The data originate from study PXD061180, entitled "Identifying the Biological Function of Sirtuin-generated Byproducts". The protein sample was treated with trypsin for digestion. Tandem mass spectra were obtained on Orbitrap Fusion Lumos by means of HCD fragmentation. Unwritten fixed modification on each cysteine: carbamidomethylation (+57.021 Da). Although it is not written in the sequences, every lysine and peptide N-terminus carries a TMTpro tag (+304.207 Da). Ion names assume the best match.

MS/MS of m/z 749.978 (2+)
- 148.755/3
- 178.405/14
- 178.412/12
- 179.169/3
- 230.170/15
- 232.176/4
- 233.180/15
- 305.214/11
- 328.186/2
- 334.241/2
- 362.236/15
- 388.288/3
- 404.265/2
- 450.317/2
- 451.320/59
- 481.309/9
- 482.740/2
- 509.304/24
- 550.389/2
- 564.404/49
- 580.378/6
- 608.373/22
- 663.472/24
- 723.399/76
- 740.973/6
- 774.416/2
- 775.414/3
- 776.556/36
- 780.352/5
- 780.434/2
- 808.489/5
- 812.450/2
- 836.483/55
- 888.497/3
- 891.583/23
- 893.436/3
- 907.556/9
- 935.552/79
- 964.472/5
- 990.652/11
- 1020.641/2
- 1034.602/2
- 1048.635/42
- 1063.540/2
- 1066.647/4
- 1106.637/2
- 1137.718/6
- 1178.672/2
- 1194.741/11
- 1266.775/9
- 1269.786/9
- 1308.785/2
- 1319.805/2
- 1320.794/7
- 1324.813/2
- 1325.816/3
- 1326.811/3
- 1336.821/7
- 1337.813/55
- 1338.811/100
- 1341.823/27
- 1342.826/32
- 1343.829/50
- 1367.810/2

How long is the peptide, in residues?
The peptide is 8 residues long.

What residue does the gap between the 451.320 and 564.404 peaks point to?
The gap comes to 113.084. The residue that fits is leucine or isoleucine (L/I), residue mass 113.084.

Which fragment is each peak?
y1 +K 451.320
y2 +I 564.404
y3 +V 663.472
y4 +L 776.556
y5 +D 891.583
y6 +V 990.652
y7 +F 1137.718
b1 +G 362.236
b2 +F 509.304
b3 +V 608.373
b4 +D 723.399
b5 +L 836.483
b6 +V 935.552
b7 +I 1048.635
a1 334.241
a2 481.309
a3 580.378
a5 808.489
a6 907.556
a7 1020.641
prec-18^2 740.973
internal-VDL 328.186
whole tag 305.214

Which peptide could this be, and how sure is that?
GFVDLVIK
Conf.: firm
Lower-ranked matches: none in contention

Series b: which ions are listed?
b1, b2, b3, b4, b5, b6 and b7.

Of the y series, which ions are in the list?
y1, y2, y3, y4, y5, y6 and y7.

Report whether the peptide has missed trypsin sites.
Count: 0.

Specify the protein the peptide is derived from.
NADH-cytochrome b5 reductase 3 (CYB5R3, P00387), residues 104 to 111.